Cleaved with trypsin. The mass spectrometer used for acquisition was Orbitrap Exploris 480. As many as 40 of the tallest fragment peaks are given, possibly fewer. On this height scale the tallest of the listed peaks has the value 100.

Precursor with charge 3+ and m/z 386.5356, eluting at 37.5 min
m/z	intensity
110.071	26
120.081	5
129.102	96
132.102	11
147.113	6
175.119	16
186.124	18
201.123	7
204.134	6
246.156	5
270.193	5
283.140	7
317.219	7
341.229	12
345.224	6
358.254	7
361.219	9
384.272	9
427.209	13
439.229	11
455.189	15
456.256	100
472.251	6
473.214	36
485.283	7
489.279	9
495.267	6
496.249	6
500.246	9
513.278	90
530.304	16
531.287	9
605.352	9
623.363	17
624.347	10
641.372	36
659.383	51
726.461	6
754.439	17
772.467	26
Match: HTTDLTQVSR
ID confidence: more likely than not
Marked peaks:
175.119 y(1)
361.219 y(3)
489.279 y(4)
455.189 b(4)
472.251 y(4)-NH3
110.071 H immonium